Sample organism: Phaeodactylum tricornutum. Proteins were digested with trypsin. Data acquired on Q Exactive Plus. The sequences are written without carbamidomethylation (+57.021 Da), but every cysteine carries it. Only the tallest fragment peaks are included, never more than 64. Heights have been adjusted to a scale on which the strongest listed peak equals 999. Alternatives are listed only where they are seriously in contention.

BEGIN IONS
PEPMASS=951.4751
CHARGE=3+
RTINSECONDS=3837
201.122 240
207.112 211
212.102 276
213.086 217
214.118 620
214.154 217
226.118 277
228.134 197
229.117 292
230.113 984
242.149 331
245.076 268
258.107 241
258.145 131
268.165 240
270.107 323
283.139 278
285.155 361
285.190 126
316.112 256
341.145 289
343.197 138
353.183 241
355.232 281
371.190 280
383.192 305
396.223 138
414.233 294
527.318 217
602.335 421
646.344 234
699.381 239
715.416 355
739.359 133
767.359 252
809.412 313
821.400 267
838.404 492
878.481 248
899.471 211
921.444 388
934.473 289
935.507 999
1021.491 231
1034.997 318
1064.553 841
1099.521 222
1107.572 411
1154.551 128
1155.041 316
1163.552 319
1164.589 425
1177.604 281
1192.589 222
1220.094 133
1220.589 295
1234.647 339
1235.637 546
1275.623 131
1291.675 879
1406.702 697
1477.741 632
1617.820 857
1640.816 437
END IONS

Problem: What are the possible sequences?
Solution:
1) LATQLQELDEAYADGGLEGYINNAKR (confidence 99%)

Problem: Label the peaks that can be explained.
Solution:
y5	602.335
y6	715.416
y7	878.481
y8	935.507
y9	1064.553
y11	1234.647
y12	1291.675
y12^2	646.344
y13	1406.702
y14	1477.741
y14^2	739.359
y15	1640.816
y19^2	1034.997
y20^2	1099.521
y21^2	1163.552
y22^2	1220.094
b4	414.233
b5	527.318
y21-H2O^2	1154.551
y21-NH3^2	1155.041
y23-NH3^2	1275.623
b3-H2O	268.165
b4-H2O	396.223
internal GGL	228.134
internal DEA	316.112
internal TQL	343.197
internal LQE-H2O	353.183
internal LQE	371.190
y22^2 13C	1220.589

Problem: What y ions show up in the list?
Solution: y5, y6, y7, y8, y9, y11, y12, y13, y14, y15, y19, y20, y21 and y22.

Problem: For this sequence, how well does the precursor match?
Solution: From the calculated m/z, 951.4735, an error of +1.6 ppm follows.

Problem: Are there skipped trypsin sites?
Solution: 1 found, after K25.